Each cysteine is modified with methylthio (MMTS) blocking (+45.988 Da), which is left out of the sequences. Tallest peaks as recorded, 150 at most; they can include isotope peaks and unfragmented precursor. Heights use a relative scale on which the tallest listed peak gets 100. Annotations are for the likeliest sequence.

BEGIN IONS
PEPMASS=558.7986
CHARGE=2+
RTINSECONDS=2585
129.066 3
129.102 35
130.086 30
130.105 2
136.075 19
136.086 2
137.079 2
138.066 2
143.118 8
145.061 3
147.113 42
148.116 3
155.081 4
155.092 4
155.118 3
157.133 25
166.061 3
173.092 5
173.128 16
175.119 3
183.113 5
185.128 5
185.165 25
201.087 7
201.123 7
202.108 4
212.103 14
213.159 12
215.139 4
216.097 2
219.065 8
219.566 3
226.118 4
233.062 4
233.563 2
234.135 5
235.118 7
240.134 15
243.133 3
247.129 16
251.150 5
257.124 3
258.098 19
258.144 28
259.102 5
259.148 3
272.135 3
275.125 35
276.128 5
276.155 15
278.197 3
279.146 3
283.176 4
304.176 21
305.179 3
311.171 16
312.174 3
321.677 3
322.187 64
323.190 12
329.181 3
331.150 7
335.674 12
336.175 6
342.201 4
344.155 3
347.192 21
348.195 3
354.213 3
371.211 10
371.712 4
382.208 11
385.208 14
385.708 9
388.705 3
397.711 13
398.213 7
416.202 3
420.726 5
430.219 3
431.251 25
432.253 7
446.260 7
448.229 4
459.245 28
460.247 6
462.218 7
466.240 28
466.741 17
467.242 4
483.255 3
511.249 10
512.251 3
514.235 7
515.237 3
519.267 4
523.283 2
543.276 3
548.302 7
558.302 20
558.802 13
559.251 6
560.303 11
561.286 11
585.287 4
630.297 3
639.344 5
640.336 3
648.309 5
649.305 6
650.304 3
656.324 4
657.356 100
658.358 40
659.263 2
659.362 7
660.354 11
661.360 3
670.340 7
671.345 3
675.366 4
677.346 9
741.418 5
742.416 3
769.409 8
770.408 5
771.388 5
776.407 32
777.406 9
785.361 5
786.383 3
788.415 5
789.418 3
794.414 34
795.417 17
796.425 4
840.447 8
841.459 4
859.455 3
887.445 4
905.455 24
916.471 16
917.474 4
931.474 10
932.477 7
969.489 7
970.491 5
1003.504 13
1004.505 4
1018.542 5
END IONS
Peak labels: 147.11 -> y1, 276.16 -> y2, 347.19 -> y3, 462.22 -> y4, 561.29 -> y5, 660.35 -> y6, 788.42 -> y7, 859.46 -> y8, 916.47 -> y9, 1003.50 -> y10, 201.12 -> b2, 258.14 -> b3, 329.18 -> b4, 129.10 -> y1-H2O, 130.09 -> y1-NH3, 543.28 -> y5-H2O, 321.68 -> y6-H2O++, 771.39 -> y7-NH3, 183.11 -> b2-H2O, 240.13 -> b3-H2O, 311.17 -> b4-H2O, 173.13 -> a2, 216.10 -> internal SGA, 257.12 -> internal GAQ, 344.16 -> internal SGAQ, 385.21 -> internal VVDA, 130.11 -> y1-H2O 13C, 148.12 -> y1 13C, 259.15 -> b3 13C, 312.17 -> b4-H2O 13C, 348.20 -> y3 13C, 661.36 -> y6 13C, 789.42 -> y7 13C, 917.47 -> y9 13C, 1004.51 -> y10 13C
Sequences that fit:
#1 LSGAQVVDAEK - high
Modifications: none
Matched intensity: 24%
Cleavages seen: 10 of 10
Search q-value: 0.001
Protein: Uncharacterized protein (AXG93_4242s1010, A0A176VVK0)
Position in protein: 376-386
Observed mass: 1115.583 Da
Residues the ladder does not order: none

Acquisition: Species: Marchantia polymorpha. Protease used: trypsin. Acquired on Orbitrap Exploris 480 with HCD.